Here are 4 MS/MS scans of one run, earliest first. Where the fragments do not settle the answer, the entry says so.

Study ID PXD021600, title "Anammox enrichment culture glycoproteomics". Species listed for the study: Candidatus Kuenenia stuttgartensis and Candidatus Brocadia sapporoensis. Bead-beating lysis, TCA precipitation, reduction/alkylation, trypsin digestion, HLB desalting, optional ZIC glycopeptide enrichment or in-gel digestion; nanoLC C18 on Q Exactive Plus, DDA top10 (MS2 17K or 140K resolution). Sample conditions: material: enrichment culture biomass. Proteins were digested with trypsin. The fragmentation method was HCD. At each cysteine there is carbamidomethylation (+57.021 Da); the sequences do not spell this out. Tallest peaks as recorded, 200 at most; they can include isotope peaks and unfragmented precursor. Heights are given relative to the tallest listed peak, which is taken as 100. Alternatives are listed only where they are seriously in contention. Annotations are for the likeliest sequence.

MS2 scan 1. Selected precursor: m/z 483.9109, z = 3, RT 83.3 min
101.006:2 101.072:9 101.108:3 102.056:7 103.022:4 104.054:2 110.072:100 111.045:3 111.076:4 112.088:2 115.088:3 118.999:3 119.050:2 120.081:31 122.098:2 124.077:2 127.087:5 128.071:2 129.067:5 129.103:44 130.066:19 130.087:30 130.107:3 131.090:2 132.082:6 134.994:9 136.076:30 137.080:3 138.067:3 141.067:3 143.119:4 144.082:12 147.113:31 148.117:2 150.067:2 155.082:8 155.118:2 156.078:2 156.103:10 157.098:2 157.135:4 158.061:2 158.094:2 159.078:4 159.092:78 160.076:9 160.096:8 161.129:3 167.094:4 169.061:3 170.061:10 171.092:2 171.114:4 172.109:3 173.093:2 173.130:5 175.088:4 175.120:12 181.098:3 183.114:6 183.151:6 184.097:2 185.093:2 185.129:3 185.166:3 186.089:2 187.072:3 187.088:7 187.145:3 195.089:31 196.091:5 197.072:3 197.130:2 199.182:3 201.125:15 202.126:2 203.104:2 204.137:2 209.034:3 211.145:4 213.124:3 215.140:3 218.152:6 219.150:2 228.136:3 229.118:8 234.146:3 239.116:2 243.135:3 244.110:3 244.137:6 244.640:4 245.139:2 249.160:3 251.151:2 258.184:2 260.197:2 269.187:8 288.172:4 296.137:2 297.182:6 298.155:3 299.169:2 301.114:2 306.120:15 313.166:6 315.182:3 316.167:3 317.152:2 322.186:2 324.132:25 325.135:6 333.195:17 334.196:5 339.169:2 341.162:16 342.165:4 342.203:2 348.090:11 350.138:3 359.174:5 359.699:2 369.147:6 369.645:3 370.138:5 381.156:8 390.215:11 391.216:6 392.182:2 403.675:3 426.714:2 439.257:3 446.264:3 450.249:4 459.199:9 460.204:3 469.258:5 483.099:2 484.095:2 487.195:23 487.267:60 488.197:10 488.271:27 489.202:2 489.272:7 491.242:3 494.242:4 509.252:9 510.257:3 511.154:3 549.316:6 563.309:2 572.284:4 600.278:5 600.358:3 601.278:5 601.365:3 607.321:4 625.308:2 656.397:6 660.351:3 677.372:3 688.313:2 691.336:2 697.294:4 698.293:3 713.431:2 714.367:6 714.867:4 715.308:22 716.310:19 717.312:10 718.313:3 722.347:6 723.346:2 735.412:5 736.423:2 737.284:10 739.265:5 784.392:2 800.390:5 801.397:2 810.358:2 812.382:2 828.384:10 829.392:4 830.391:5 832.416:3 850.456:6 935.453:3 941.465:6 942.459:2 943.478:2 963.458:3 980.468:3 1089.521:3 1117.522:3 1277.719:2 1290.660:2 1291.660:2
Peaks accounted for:
mz,ion
147.113,y1 +K
333.195,y2 +W
390.215,y3 +G
487.267,y4 +P
244.137,y4 2+
600.358,y5 +L
713.431,y6 +L
850.456,y7 +D[+21.9819]
195.089,b2 +HG
324.132,b3 +E
487.195,b4 +Y
600.278,b5 +L
737.284,b6 +D[+21.9819]
369.147,b6 2+
963.458,b8 +LL
1117.522,b10 +PG
129.103,y1-H2O
130.087,y1-NH3
315.182,y2-H2O
316.167,y2-NH3
469.258,y4-H2O
306.120,b3-H2O
167.094,a2
296.137,a3
459.199,a4
572.284,a5
127.087,internal PG-CO
155.082,internal PG
159.078,internal GE-CO
169.061,internal GE-H2O
183.151,internal LP-CO
187.072,internal GE
211.145,internal LP
244.110,internal GW
341.162,internal PGW
350.138,internal GEY
101.108,imm. K
102.056,imm. E
110.072,imm. H
136.076,imm. Y
159.092,imm. W
111.076,imm. H isotope
130.107,y1-H2O isotope
131.090,y1-NH3 isotope
137.080,imm. Y isotope
148.117,y1 isotope
160.096,imm. W isotope
196.091,b2 isotope
325.135,b3 isotope
334.196,y2 isotope
342.165,internal PGW isotope
369.645,b6 2+ isotope
391.216,y3 isotope
460.204,a4 isotope
488.197,b4 isotope
488.271,y4 isotope
489.202,b4 2nd isotope
489.272,y4 2nd isotope
Suggested sequence: HGEYLDLLPGWK with a sodium ion in place of a proton (+21.982 Da) (unlocalised) - 0.90
Protein: Hydroxylamine oxidoreductase (hao, Q1PX48)
Protein's organism: Kuenenia stuttgartiensis

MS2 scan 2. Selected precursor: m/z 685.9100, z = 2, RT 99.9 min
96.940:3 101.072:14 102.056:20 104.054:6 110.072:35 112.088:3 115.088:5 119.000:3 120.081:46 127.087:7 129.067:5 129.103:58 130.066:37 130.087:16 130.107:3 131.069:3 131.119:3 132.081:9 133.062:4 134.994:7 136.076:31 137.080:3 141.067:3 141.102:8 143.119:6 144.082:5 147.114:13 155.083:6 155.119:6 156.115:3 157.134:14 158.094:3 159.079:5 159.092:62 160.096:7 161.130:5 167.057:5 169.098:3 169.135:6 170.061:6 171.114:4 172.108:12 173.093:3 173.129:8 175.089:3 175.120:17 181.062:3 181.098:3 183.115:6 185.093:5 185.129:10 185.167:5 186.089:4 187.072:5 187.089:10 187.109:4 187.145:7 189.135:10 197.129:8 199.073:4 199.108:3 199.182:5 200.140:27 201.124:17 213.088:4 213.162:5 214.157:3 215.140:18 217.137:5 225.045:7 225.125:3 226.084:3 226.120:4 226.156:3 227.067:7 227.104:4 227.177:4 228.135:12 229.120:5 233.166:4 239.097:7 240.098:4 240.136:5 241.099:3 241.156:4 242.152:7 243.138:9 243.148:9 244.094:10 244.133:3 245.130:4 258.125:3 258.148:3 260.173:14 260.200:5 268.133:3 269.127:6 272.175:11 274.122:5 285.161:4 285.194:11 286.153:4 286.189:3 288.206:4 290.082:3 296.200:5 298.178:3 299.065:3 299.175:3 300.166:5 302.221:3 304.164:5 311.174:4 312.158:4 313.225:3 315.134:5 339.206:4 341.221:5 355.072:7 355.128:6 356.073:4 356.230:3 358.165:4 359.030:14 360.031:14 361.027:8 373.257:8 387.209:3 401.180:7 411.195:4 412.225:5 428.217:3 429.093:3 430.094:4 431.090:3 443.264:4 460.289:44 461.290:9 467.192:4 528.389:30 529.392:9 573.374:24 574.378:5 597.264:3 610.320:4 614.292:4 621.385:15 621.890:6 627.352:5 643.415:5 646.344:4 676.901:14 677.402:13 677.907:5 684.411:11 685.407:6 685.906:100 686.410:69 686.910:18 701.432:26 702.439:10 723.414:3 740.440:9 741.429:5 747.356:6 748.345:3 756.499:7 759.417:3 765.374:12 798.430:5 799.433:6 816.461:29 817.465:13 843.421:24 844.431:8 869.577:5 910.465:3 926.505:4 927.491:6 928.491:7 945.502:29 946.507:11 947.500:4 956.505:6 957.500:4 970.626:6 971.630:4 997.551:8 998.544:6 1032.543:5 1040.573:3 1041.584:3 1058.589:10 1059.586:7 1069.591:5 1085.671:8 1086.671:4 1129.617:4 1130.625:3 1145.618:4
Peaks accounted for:
mz,ion
189.135,y1 +R[+14.0157]
302.221,y2 +L
528.389,y4 +LI
643.415,y5 +D
756.499,y6 +L
869.577,y7 +L
970.626,y8 +T
1085.671,y9 +D
621.385,y10 2+ +R
286.153,b2 +ER
401.180,b3 +D
843.421,b7
956.505,b8 +L
1069.591,b9 +I
172.108,y1-NH3
285.194,y2-NH3
269.127,b2-NH3
102.056,a1
676.901,p-H2O 2+
685.906,p 2+
112.088,imm. R-NH3
529.392,y4 isotope
621.890,y10 2+ isotope
677.402,p-H2O 2+ isotope
677.907,p-H2O 2+ 2nd isotope
686.410,p 2+ isotope
686.910,p 2+ 2nd isotope
844.431,b7 isotope
957.500,b8 isotope
971.630,y8 isotope
1086.671,y9 isotope
Suggested sequence: ERDTLLDLILR[+14.0157] - 0.90
Chemical formula: C60H107N17O19
Share of listed intensity explained: 24%
Backbone bonds with an ion: 10 of 10
Protein: RidA family protein (KsCSTR_11150, Q1PYJ8)
Protein's organism: Kuenenia stuttgartiensis

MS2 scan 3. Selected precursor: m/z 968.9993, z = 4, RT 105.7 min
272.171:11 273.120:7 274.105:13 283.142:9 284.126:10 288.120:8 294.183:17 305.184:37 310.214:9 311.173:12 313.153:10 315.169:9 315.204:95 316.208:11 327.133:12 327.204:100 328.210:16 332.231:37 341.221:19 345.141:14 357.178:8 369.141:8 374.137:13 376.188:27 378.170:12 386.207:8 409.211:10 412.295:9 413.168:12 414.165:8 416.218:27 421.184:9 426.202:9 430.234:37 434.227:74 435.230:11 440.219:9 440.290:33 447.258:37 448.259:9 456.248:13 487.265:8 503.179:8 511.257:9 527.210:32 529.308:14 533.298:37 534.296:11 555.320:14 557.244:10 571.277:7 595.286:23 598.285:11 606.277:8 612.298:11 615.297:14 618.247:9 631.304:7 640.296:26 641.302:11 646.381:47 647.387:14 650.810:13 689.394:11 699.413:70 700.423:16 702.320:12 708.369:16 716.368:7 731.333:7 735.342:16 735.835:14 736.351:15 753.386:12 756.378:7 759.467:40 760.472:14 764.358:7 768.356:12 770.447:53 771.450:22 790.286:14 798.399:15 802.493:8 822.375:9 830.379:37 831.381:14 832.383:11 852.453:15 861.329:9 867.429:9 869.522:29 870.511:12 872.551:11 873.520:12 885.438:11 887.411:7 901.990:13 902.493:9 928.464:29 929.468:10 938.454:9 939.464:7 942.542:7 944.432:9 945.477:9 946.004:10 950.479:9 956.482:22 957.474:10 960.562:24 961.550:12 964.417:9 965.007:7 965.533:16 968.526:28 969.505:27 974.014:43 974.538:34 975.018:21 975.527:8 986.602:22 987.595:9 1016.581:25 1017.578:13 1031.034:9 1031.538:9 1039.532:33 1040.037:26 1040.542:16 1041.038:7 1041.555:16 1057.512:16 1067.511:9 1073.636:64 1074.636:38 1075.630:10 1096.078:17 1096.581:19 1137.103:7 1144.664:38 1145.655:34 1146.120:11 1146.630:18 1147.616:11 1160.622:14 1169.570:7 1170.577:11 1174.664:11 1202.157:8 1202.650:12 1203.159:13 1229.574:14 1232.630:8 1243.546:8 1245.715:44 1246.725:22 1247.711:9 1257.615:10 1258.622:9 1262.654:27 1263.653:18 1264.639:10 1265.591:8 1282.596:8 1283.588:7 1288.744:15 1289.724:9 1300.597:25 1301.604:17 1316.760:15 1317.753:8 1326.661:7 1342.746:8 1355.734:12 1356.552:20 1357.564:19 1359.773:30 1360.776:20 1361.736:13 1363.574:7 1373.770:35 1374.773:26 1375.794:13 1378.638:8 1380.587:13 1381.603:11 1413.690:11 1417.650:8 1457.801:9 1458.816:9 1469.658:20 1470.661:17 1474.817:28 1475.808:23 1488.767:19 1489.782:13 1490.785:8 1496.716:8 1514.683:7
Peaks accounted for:
mz,ion
332.231,y3 +GKK
447.258,y4 +N[+0.9840]
689.394,y6 +NK
802.493,y7 +L
873.520,y8 +A
960.562,y9 +S
1073.636,y10 +I
1174.664,y11 +T
1288.744,y12 +N
1359.773,y13 +A
901.990,y18 2+
974.014,y20 2+ +GS
1039.532,y21 2+ +M
1096.078,y22 2+ +I
1202.157,y24 2+ +IV
376.188,b3 +LFD
702.320,b5 +YY
830.379,b7 +GA
1356.552,b12
1469.658,b13 +I
315.204,y3-NH3
430.234,y4-NH3
942.542,y9-H2O
1342.746,y13-NH3
965.007,y20-H2O 2+
1031.034,y21-NH3 2+
1137.103,y23-NH3 2+
284.126,internal APD
288.120,internal GET
341.221,internal NII
345.141,internal GGET
357.178,internal ENI
386.207,internal TVAN
413.168,internal PDAE
416.218,internal NTIS
440.290,internal NIIV
527.210,internal PDAEN
640.296,internal PDAENI
316.208,y3-NH3 isotope
448.259,y4 isotope
641.302,internal PDAENI isotope
831.381,b7 isotope
832.383,b7 2nd isotope
902.493,y18 2+ isotope
1031.538,y21-NH3 2+ isotope
1040.037,y21 2+ isotope
1040.542,y21 2+ 2nd isotope
1041.038,y21 2+ 3rd isotope
1074.636,y10 isotope
1075.630,y10 2nd isotope
1096.581,y22 2+ isotope
1202.650,y24 2+ isotope
1203.159,y24 2+ 2nd isotope
1357.564,b12 isotope
1360.776,y13 isotope
1470.661,b13 isotope
Suggested sequence: LFDYYGAPDAENIIVIMGSGGETVANTISALNKN[+0.9840]GKK as its M+1 isotope - 0.30; or something else - 0.70

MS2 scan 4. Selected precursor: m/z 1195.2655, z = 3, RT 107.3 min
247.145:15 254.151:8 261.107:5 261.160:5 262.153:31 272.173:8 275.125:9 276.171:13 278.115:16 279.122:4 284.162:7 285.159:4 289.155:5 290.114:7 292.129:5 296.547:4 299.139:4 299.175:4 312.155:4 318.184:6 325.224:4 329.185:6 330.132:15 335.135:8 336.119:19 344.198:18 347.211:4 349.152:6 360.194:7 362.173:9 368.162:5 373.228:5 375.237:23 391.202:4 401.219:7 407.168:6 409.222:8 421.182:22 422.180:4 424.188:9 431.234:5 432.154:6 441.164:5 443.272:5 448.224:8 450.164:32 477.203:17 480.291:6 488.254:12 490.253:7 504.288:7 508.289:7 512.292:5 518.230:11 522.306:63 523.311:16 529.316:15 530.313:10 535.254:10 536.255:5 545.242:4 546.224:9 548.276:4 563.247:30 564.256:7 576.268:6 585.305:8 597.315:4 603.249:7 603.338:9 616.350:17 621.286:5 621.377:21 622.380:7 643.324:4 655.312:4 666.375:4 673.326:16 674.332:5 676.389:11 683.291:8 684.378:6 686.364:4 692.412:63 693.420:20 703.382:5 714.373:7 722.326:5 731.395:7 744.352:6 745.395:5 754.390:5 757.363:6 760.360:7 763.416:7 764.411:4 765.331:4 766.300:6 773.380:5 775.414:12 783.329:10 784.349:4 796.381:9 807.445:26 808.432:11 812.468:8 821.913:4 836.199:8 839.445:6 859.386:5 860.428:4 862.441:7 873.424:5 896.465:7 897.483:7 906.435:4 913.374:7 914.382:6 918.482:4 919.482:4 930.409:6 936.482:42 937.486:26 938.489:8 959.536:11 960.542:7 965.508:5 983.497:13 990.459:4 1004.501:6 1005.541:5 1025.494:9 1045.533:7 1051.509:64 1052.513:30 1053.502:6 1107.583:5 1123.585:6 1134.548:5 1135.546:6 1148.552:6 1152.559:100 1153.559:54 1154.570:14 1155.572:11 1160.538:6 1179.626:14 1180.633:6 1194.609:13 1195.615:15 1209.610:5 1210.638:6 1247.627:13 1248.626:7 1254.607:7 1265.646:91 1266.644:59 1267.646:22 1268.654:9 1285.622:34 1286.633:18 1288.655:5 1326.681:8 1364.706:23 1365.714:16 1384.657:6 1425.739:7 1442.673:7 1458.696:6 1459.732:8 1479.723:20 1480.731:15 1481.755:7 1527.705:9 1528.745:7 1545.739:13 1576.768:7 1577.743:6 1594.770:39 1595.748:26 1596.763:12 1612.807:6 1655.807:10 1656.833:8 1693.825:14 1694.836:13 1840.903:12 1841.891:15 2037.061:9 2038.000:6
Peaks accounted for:
mz,ion
262.153,y2 +SR
375.237,y3 +L
522.306,y4 +F
621.377,y5 +V
692.412,y6 +A
807.445,y7 +D
936.482,y8 +E
1051.509,y9 +D
1152.559,y10 +T
1265.646,y11 +L
1364.706,y12 +V
1479.723,y13 +D
1594.770,y14 +D
1693.825,y15 +V
1840.903,y16 +F
2037.061,y18 +PV
1326.681,y24 2+
1481.755,y26 2+ +YF
336.119,b3 +DGY
450.164,b4 +N
563.247,b5 +I
783.329,b7 +GY
930.409,b8 +F
1254.607,b11 +KPV
1458.696,b13 +GF
1545.739,b14 +S
773.380,b14 2+
821.913,b15 2+ +P
504.288,y4-H2O
918.482,y8-H2O
1134.548,y10-H2O
1135.546,y10-NH3
1247.627,y11-H2O
1576.768,y14-H2O
1577.743,y14-NH3
432.154,b4-H2O
545.242,b5-H2O
546.224,b5-NH3
603.249,b6-NH3
765.331,b7-H2O
766.300,b7-NH3
913.374,b8-NH3
1527.705,b14-H2O
1528.745,b14-NH3
862.441,b16-H2O 2+
1595.748,b29-NH3 2+
535.254,a5
247.145,internal VF
254.151,internal PVG
261.160,internal FL
276.171,internal FK
278.115,internal YN
284.162,internal SPV
285.159,internal NIG
292.129,internal GFS
318.184,internal AVF
325.224,internal KPV
330.132,internal VDD
335.135,internal GYN
344.198,internal PVF
362.173,internal FVD
368.162,internal GYF
373.228,internal FKP
401.219,internal PVGF
477.203,internal FVDD
488.254,internal PVGFS
585.305,internal PVGFSP
673.326,internal PVFVDD
523.311,y4 isotope
536.255,a5 isotope
622.380,y5 isotope
674.332,internal PVFVDD isotope
693.420,y6 isotope
914.382,b8-NH3 isotope
919.482,y8-H2O isotope
937.486,y8 isotope
938.489,y8 2nd isotope
1052.513,y9 isotope
1153.559,y10 isotope
1154.570,y10 2nd isotope
1155.572,y10 3rd isotope
1248.626,y11-H2O isotope
1266.644,y11 isotope
1267.646,y11 2nd isotope
1268.654,y11 3rd isotope
1365.714,y12 isotope
1480.731,y13 isotope
1694.836,y15 isotope
1841.891,y16 isotope
Suggested sequence: DGYNIGYFKPVGFSPVFVDDVLTDEDAVFLSR as its M+2 isotope - 0.99
Chemical formula: C167H241N37O51
Share of listed intensity explained: 67%
Backbone bonds with an ion: 25 of 31